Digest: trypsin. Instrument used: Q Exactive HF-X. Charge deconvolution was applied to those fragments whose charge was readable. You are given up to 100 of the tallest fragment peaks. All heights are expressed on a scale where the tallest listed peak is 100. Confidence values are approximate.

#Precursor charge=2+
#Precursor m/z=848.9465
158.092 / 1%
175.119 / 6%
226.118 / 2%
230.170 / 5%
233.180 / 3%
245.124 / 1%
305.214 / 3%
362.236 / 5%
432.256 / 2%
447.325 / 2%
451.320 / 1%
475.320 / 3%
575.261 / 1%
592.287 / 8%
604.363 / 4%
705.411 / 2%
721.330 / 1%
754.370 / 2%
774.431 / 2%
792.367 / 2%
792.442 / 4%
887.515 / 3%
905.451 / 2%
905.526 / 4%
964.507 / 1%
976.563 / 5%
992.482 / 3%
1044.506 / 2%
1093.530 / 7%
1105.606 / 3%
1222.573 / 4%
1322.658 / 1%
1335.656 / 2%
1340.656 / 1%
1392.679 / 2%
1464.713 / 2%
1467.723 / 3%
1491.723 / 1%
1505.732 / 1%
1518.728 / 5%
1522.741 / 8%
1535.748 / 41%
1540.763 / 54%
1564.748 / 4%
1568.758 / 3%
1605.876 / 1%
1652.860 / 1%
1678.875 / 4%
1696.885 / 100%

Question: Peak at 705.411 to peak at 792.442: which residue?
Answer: The separation is 87.031, consistent with serine (S) at residue mass 87.032.

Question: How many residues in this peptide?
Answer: 13 residues.

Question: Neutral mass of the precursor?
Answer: 1695.878 Da, which is the difference m/z − 1.00728 multiplied by 2.

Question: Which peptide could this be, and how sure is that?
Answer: [+304.2071]-GIETSLAEC[+57.0215]GLSR, 99%

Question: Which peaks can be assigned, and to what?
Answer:
158.092: y1-NH3
175.119: y1
245.124: y2-NH3
305.214: whole tag
362.236: b1
432.256: y4
447.325: a2
475.320: b2
575.261: y5-NH3
592.287: y5
604.363: b3
705.411: b4
721.330: y6
774.431: b5-H2O
792.367: y7
792.442: b5
887.515: b6-H2O
905.451: y8
905.526: b6
976.563: b7
992.482: y9
1093.530: y10
1105.606: b8
1222.573: y11
1322.658: b10
1335.656: y12
1696.885: p

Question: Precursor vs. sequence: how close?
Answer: The expected m/z is 848.9466, making the error -0.1 ppm.

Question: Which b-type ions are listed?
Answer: b1, b2, b3, b4, b5, b6, b7, b8 and b10.

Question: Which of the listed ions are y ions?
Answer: y1, y4, y5, y6, y7, y8, y9, y10, y11 and y12.

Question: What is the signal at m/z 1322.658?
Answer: The annotation at m/z 1322.658 is b10, which stands for the first 10 residues (GIETSLAECG), charge 1+.